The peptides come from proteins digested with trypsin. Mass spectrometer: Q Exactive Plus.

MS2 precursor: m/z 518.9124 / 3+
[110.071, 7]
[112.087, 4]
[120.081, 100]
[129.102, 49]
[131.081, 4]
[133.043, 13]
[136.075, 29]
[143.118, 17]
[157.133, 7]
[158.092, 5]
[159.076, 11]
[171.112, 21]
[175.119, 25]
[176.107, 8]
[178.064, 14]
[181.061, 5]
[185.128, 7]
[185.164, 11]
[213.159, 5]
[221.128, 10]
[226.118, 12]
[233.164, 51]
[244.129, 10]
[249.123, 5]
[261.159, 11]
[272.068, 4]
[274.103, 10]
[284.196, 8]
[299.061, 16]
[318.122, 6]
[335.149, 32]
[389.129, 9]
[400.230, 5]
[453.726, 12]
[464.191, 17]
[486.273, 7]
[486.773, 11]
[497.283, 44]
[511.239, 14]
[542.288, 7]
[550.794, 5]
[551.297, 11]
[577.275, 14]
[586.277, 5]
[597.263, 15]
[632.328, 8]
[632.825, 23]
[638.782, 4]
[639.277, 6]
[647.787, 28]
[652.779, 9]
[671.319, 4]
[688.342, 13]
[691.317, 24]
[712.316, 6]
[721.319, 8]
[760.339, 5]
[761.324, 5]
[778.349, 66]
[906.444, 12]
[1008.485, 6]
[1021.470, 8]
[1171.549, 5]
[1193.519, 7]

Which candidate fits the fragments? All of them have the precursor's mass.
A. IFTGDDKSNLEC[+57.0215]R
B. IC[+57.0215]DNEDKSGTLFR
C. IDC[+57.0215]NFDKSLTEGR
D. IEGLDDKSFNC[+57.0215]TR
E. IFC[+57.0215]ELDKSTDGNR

Candidate A: IFTGDDKSNLEC[+57.0215]R.

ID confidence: 99%
Fragment ions:
112.087 → immonium R-NH3
120.081 → immonium F
131.081 → int. TG-CO
133.043 → immonium C(cam)
158.092 → y1-NH3
159.076 → int. TG
175.119 → y1
221.128 → int. FT-CO
233.164 → a2
244.129 → int. DK
249.123 → int. FT
261.159 → b2
274.103 → int. TGD
318.122 → y2-NH3
335.149 → y2
389.129 → int. TGDD
453.726 → y7++
464.191 → y3
511.239 → y8++
577.275 → y4
597.263 → y10++
638.782 → y11-H2O++
639.277 → y11-NH3++
647.787 → y11++
691.317 → y5
712.316 → y12-H2O++
721.319 → y12++
761.324 → y6-NH3
778.349 → y6
906.444 → y7
1021.470 → y8
1193.519 → y10